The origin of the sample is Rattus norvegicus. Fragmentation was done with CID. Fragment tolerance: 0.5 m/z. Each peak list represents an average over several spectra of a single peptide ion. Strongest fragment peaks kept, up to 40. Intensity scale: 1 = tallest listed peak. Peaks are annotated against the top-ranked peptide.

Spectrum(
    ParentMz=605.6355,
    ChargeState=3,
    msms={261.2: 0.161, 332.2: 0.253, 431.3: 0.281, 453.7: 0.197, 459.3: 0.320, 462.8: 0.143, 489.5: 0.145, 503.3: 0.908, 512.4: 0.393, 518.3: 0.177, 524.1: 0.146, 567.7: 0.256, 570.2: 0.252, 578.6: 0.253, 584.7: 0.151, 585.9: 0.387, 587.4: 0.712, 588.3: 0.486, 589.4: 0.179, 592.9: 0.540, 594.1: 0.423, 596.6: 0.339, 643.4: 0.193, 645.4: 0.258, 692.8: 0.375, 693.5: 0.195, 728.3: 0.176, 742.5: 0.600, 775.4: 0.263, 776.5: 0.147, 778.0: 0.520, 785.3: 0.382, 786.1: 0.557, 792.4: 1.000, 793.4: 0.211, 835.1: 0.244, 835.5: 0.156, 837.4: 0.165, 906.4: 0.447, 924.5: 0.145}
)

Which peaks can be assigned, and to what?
[(261.2, "y2"), (332.2, "y3"), (431.3, "y4"), (453.7, "b9-H2O(2+)"), (462.8, "b9(2+)"), (512.4, "b10(2+) or y5-H2O"), (524.1, "b5"), (567.7, "y16(3+)"), (585.9, "b11(2+)"), (596.6, "y11(2+)"), (643.4, "b12(2+)"), (645.4, "y6"), (692.8, "b13(2+)"), (742.5, "b14(2+)"), (775.4, "y7-NH3"), (776.5, "y7-NH3+i"), (778.0, "b15(2+)"), (792.4, "y7"), (793.4, "y7+i"), (835.1, "b16(2+)"), (837.4, "b8"), (924.5, "b9")]

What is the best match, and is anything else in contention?
DHGVDVDVSVFDVVANK (99%)

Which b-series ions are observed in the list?
b5, b8, b9, b11, b12, b13, b14, b15 and b16.

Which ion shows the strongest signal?
m/z 792.4, ion y7, the last 7 residues (FDVVANK), charge 1+.